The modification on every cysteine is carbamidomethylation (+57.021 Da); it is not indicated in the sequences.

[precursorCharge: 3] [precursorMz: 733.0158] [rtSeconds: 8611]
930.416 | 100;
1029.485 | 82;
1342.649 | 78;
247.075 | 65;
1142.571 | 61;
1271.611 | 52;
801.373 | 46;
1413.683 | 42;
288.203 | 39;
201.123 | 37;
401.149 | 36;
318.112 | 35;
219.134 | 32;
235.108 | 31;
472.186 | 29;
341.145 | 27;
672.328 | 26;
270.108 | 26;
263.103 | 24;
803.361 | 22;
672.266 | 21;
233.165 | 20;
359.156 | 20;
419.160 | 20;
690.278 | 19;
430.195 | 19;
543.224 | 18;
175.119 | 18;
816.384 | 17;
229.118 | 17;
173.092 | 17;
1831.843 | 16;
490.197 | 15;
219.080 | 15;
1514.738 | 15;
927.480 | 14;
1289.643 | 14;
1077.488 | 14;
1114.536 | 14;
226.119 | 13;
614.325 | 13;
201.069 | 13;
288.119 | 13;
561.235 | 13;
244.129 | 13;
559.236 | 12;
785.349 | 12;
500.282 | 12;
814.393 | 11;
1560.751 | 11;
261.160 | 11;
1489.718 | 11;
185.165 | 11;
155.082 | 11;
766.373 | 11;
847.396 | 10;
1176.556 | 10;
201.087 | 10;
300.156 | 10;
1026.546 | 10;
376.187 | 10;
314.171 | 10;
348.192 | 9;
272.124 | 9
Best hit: MDATAAELVEERDTALDFLS 0.90
Modifications: none
Molecular formula: C93H149N23O36S
Theoretical neutral mass: 2196.0256 Da
Share of listed intensity explained: 36%
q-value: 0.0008
Source protein: Malate dehydrogenase (LOC127355049, A0A8C4GJ15)
Residues: 313-332
Protein's organism: Dicentrarchus labrax
Neutral mass: 2196.026 Da
Annotation: 247.075 (b2), 201.123 (y2-H2O), 401.149 (b4-H2O), 318.112 (b3), 219.134 (y2), 472.186 (b5-H2O), 270.108 (DAT-H2O internal), 803.361 (b8), 672.266 (b7-H2O), 359.156 (DATA internal), 419.160 (b4), 690.278 (b7), 543.224 (b6-H2O), 1831.843 (b17), 490.197 (b5), 219.080 (a2), 226.119 (ATA-H2O internal), 288.119 (DAT internal), 561.235 (b6), 244.129 (ATA internal), 785.349 (b8-H2O), 300.156 (ALD internal), 376.187 (LDF internal), 314.171 (AEL internal), 348.192 (y3-H2O), 272.124 (AAE internal)

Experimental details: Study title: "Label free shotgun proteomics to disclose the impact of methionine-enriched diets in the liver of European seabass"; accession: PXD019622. The biological material was derived from Dicentrarchus labrax. Sample details: material: liver; time: 85 days of feeding. The proteins had been digested by trypsin. Note that the instrument was Q Exactive.